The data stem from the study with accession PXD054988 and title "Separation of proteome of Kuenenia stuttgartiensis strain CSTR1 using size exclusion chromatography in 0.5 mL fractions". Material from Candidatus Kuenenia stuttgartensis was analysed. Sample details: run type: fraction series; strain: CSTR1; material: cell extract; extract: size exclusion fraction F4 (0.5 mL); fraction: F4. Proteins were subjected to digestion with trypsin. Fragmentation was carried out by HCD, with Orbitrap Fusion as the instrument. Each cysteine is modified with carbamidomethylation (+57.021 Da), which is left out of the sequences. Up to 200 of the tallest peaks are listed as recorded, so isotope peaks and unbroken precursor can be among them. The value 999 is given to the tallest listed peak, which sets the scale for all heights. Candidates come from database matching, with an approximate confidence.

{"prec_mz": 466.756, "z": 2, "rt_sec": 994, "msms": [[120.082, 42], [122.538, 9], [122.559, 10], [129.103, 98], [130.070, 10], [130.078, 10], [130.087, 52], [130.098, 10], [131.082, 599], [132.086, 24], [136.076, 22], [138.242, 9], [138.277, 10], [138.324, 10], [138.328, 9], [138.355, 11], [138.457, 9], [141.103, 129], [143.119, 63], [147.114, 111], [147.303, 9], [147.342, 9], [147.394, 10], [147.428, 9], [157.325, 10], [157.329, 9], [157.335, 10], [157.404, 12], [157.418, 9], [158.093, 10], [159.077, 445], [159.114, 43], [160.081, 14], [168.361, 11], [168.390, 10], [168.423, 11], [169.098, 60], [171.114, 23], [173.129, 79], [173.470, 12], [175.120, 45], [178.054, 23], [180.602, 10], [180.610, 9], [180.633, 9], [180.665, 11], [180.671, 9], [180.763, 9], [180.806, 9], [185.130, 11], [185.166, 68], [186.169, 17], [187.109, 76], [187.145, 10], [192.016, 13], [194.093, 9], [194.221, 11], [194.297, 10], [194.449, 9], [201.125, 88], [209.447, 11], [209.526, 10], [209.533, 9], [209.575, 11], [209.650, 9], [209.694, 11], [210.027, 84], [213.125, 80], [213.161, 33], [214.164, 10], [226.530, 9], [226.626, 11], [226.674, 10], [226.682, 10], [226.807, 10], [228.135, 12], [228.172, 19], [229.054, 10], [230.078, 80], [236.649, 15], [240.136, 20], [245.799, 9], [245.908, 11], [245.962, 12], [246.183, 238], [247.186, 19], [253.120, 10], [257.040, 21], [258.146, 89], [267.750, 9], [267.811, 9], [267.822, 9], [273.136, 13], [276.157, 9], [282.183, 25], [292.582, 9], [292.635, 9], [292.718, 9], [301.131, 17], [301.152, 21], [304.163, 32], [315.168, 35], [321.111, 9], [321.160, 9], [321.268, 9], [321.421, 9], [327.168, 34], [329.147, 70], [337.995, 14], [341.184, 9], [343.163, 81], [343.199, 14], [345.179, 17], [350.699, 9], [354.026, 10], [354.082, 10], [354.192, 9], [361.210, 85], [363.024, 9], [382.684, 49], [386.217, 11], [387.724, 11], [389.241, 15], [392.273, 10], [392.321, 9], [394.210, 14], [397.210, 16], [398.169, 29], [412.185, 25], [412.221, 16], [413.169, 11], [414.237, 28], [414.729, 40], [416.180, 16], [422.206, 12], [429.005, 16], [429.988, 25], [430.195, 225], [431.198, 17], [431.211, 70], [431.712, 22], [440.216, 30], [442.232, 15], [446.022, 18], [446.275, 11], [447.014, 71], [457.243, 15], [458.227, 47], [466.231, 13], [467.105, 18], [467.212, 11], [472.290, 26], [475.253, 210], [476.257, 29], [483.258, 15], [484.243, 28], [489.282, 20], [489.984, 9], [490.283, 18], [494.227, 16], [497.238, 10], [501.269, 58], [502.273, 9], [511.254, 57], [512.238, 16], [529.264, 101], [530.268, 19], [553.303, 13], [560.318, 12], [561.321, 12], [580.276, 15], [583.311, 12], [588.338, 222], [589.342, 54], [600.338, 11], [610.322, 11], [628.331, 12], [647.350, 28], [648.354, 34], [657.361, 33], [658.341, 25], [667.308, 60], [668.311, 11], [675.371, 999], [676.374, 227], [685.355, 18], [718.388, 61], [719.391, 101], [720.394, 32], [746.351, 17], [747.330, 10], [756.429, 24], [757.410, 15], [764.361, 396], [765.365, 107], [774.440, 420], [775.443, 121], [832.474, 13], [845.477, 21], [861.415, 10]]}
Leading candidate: SAVSINDVK
Posterior probability: 0.99
Other candidates: none
Modified residues: none | Calculated mass: 931.4975 Da | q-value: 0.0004 | From protein: ATP synthase subunit beta (atpD, Q1Q3H0) | Protein positions: 34-42 | Species: Kuenenia stuttgartiensis | Neutral mass: 931.497 Da
Interpreted peaks: y1-18 at 129.103 | y1-17 at 130.087 | a2 at 131.082 | a2 isotope at 132.086 | int. AV-28 at 143.119 | y1 at 147.114 | b2 at 159.077 | int. VS-28 at 159.114 | b2 isotope at 160.081 | int. AV at 171.114 | int. SI-28 at 173.129 | int. VS at 187.109 | int. SI at 201.125 | int. IN at 228.135 | y2-18 at 228.172 | int. ND at 230.078 | b3-18 at 240.136 | y2 at 246.183 | y2 isotope at 247.186 | b3 at 258.146 | int. SIN at 315.168 | b4-18 at 327.168 | int. NDV at 329.147 | int. IND at 343.163 | y3-18 at 343.199 | b4 at 345.179 | y3 at 361.210 | y7^2+ at 387.724 | y8-18^2+ at 414.237 | y8-17^2+ at 414.729 | int. SIND at 430.195 | int. SIND isotope at 431.198 | int. INDV at 442.232 | y4-18 at 457.243 | y4-17 at 458.227 | y4 at 475.253 | y4 isotope at 476.257 | y5 at 588.338 | y5 isotope at 589.342 | y6-18 at 657.361 | y6-17 at 658.341 | y6 at 675.371 | y6 isotope at 676.374 | y7-18 at 756.429 | y7-17 at 757.410 | y7 at 774.440 | y7 isotope at 775.443 | y8 at 845.477
Apparently also in the isolation window: APPSFEER/2 at m/z 466.73, with b2 at 169.098 | y1 at 175.120 | y2 at 304.163 | y4 at 580.276 | y5 at 667.308 | y6 at 764.361 | y7 at 861.415